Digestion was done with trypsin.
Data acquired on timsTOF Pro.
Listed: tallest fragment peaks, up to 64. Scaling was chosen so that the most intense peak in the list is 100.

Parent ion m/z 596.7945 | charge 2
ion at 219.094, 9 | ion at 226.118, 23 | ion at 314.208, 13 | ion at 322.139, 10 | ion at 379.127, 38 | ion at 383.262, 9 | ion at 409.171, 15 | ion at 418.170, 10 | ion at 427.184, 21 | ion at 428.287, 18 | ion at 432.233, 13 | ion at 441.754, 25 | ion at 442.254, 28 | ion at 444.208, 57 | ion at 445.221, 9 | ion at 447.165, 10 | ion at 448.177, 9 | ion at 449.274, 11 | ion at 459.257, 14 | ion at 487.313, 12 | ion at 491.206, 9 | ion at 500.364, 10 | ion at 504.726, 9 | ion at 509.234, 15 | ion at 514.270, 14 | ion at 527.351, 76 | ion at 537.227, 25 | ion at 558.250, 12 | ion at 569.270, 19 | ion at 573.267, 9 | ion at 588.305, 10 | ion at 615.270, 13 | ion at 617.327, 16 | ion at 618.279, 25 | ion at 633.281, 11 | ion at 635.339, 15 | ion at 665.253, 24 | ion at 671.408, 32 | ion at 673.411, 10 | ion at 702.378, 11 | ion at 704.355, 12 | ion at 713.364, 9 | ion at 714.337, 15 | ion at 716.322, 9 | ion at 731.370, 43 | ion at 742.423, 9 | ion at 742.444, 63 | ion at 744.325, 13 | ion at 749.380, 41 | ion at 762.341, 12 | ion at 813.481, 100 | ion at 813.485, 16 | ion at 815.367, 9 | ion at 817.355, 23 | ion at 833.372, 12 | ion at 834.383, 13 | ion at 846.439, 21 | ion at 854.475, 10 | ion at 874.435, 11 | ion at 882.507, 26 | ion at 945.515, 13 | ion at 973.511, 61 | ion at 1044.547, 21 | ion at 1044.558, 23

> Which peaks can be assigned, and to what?
y2 +AE: 219.09
y4 +PQ: 444.21
y5 +N: 558.25
y7 +GT: 716.32
b3 +LVT: 314.21
b6 +YGT: 635.34
b7 +N: 749.38
b8 +P: 846.44
y4-NH3: 427.18
b4-H2O: 459.26
b6-H2O: 617.33
b7-H2O: 731.37
internal TYG: 322.14

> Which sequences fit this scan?
LVTYGTNPQAE (prob. 0.99)